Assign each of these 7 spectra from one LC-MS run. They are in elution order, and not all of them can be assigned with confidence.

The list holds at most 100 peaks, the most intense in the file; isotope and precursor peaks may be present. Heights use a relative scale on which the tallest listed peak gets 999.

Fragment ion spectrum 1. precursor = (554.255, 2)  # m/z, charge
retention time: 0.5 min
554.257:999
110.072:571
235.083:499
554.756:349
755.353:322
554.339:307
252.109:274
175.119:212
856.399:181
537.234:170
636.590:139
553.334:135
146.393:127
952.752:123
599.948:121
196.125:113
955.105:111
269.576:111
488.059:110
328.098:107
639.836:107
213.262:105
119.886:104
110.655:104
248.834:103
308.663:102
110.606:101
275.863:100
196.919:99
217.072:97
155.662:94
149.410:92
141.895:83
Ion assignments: imm. H 110.072; y1 175.119; b2-17 235.083; b2 252.109; prec^2+ 554.257; prec^2+ isotope 554.756; y6 755.353; y7 856.399
Peptide call: NHTSHNQNR
Certainty: 60%

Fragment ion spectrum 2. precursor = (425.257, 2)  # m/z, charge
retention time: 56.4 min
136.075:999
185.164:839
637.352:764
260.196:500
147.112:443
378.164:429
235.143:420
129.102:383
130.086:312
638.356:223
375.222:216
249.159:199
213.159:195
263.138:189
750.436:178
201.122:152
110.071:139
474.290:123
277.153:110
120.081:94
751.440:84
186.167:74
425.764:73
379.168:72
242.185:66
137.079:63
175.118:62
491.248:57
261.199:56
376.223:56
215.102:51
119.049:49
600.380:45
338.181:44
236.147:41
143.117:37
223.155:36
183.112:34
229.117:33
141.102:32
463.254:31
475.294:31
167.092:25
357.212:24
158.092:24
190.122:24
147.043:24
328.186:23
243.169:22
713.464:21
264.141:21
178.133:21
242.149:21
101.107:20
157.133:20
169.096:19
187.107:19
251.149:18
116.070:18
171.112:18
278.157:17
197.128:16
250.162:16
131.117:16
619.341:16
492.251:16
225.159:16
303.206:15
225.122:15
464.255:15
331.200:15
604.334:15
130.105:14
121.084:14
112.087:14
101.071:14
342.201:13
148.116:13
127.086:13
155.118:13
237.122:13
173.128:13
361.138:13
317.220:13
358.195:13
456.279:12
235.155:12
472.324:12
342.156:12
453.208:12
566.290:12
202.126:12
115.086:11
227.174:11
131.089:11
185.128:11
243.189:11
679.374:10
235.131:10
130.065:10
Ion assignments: imm. K 101.107; y1-18 129.102; y1-17 130.086; y1-18 isotope 130.105; y1-17 isotope 131.089; imm. Y 136.075; imm. Y isotope 137.079; y1 147.112; y1 isotope 148.116; a2 185.164; a2 isotope 186.167; internal VD-28 187.107; internal DL-28 201.122; internal DL-28 isotope 202.126; b2 213.159; internal VD 215.102; internal DL 229.117; internal YV-28 235.143; internal YV-28 isotope 236.147; y2-18 242.185; y2-17 243.169; y2-18 isotope 243.189; internal LY-28 249.159; internal LY-28 isotope 250.162; y2 260.196; y2 isotope 261.199; internal YV 263.138; internal YV isotope 264.141; internal LY 277.153; internal LY isotope 278.157; internal VDL 328.186; y3-18 357.212; y3-17 358.195; y3 375.222; internal LYV 376.223; internal YVD 378.164; internal YVD isotope 379.168; y4-18 456.279; y4 474.290; y4 isotope 475.294; internal LYVD 491.248; internal LYVD isotope 492.251; y5-18 619.341; y5 637.352; y5 isotope 638.356; y6 750.436; y6 isotope 751.440
Peptide call: VLYVDLK
Certainty: 98%
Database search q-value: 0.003
Protein's organism: Brugia malayi

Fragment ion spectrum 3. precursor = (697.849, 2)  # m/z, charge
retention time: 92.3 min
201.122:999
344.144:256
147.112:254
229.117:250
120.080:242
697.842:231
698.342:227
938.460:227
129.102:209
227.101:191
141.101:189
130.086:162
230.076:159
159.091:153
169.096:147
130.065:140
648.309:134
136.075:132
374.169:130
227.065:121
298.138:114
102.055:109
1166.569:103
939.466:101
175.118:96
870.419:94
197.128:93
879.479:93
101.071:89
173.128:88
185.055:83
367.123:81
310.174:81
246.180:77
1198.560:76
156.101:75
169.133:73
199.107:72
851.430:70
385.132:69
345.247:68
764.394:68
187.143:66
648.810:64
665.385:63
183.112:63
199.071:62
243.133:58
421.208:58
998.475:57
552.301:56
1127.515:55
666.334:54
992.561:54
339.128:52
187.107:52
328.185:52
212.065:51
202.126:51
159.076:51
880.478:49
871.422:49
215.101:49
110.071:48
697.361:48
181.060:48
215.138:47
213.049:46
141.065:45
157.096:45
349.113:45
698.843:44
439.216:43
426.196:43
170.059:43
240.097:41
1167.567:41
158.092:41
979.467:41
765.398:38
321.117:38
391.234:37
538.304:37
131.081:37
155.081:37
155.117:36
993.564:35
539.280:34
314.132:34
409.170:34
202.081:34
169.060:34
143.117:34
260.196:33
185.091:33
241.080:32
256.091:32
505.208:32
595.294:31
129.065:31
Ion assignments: imm. Q 101.071; imm. E 102.055; imm. F 120.080; y1-17 158.092; imm. W 159.091; a2 169.133; y1 175.118; b2 197.128; y4 595.294; y11^2+ 648.309; y11^2+ isotope 648.810; y5 666.334; prec^2+ 697.842; prec^2+ isotope 698.342; prec^2+ 2nd isotope 698.843; y7 870.419; y7 isotope 871.422; y8 998.475; y9 1127.515; y10 1198.560
Peptide call: VPAEQGFASFWR
Certainty: 90%
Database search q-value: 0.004
Protein's organism: Brugia malayi

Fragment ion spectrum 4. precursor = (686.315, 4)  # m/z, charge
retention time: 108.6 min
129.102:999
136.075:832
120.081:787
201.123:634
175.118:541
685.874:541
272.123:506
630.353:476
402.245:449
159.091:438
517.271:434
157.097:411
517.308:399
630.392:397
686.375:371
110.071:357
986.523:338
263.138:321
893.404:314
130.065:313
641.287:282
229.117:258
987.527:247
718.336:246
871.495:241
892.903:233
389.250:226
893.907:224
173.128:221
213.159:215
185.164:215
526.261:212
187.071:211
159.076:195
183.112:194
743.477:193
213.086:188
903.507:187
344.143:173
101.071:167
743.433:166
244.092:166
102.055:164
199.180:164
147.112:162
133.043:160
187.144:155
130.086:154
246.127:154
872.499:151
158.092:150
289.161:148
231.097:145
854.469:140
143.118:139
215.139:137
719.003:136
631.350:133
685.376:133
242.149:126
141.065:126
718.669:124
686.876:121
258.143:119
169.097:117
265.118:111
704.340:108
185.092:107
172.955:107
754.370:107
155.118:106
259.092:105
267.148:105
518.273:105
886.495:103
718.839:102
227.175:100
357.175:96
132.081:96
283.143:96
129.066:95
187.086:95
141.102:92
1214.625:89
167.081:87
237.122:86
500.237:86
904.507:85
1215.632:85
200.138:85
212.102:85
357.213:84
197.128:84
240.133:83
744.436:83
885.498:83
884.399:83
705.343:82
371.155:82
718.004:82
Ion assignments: -
Peptide call: unidentified
A peptide near this m/z would explain some peaks: GVDLDQLLDLNR [z=2] - b2 157.097; y1 175.118; b3 272.123; y2 289.161; y3 402.245; b5 500.237; y4 517.271; y5 630.353; y7 871.495; y8 986.523

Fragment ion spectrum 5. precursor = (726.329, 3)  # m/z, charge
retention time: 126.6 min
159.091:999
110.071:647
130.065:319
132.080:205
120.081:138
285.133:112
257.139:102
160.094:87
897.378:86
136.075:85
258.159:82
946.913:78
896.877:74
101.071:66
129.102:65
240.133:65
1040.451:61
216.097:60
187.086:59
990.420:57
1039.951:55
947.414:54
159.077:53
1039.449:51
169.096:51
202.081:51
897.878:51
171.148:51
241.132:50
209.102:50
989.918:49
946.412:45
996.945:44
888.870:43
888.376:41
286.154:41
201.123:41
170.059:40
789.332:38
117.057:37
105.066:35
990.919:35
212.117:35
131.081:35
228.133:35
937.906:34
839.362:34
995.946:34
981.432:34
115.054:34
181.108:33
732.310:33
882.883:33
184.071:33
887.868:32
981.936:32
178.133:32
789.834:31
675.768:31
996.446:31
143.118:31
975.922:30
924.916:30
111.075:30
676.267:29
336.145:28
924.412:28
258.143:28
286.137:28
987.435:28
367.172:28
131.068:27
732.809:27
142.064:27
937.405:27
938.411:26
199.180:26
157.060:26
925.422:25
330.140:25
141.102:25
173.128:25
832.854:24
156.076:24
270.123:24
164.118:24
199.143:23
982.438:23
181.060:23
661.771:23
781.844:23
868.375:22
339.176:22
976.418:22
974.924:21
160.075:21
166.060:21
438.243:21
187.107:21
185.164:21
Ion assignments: -
Peptide call: unassigned

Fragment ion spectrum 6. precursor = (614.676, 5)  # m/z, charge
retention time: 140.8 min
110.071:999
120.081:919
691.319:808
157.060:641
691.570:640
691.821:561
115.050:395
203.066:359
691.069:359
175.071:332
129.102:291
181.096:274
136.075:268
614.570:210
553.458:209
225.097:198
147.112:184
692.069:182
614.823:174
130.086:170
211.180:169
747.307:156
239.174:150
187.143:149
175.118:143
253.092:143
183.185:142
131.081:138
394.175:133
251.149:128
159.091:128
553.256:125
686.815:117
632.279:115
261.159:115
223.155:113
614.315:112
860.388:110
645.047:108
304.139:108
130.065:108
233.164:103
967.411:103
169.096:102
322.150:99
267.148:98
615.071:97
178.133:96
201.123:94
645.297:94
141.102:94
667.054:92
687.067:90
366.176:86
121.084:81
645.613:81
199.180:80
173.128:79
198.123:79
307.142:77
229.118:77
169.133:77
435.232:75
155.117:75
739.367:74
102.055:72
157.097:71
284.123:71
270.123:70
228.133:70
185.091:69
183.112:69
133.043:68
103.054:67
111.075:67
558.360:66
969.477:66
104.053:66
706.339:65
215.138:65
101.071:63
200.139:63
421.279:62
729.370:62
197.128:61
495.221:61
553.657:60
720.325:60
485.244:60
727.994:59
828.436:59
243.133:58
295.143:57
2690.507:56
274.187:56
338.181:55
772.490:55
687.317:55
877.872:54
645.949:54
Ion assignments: -
Peptide call: no peptide assigned

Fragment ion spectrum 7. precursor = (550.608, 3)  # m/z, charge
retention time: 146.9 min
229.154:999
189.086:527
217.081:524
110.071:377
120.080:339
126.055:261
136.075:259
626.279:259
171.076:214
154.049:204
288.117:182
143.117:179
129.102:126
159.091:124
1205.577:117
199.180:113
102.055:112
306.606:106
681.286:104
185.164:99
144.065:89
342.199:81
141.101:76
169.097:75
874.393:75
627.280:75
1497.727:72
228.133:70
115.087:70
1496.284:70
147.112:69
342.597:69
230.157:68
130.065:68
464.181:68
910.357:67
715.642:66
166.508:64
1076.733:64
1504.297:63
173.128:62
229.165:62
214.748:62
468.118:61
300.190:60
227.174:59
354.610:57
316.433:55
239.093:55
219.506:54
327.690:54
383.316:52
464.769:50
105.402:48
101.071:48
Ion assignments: -
Peptide call: not identified

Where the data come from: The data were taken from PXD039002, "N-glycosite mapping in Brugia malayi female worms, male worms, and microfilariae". In terms of species, the sample is from Brugia malayi. Sample conditions: material: microfilariae; time: microfilariae; treatment: PNGase F deglycosylation in 18O water; extract: total tryptic peptides (no enrichment). The proteins had been digested by trypsin. Acquired on Q Exactive with HCD.